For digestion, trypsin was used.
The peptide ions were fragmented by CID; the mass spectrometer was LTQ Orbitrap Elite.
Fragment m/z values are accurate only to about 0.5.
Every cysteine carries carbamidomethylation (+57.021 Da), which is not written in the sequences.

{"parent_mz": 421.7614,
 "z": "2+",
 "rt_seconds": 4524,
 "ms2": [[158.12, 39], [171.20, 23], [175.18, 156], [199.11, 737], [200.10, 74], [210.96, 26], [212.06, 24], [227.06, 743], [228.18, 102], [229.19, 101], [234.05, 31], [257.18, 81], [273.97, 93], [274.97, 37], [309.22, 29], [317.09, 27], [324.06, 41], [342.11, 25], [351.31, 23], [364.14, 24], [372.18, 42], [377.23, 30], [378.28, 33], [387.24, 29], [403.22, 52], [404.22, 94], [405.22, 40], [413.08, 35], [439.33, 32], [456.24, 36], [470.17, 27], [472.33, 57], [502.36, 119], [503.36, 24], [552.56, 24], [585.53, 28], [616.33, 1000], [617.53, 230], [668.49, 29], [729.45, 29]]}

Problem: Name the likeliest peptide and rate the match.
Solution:
1. LLNDLVR	almost certain, 99%

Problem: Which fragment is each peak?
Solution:
  158.12 y1-17
  175.18 y1
  199.11 a2
  227.06 b2
  257.18 y2-17
  273.97 y2
  324.06 b3-17
  387.24 y3
  439.33 b4-17
  456.24 b4
  502.36 y4
  503.36 y4 13C
  616.33 y5
  668.49 b6
  729.45 y6